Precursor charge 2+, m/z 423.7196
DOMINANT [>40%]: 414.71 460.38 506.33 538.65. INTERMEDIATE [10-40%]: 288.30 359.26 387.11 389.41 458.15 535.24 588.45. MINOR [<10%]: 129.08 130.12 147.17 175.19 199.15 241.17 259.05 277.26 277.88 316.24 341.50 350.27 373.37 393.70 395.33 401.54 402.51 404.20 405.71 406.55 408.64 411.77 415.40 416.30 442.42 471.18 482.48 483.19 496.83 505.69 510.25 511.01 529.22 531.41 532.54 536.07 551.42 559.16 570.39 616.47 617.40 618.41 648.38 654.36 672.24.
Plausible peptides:
- [Acetyl]-SEGAATIR, 0.99
Mods: acetylation on the N-terminus
Monoisotopic mass: 845.4243 Da
Bond coverage: 6 of 7
Neutral mass: 845.425 Da
Fragment ions: parent-H2O 2+ = 414.71; y4 = 460.38; b4 = 387.11; y3 = 389.41; y6 = 588.45; y7 2+ or a4 = 359.26; b5 = 458.15; y2 = 288.30; b3 = 316.24; y1 = 175.19; b6 = 559.16; b7-H2O = 654.36; b7 = 672.24; b2-H2O = 241.17

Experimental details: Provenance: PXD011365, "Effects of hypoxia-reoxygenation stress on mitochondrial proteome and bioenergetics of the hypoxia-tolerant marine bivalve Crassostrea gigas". The sample material stems from Magallana gigas. Conditions of this sample: material: gill mitochondria. Digestion was done with trypsin. Precursor fragmentation: CID. Expect fragment mass errors of up to 0.5 m/z.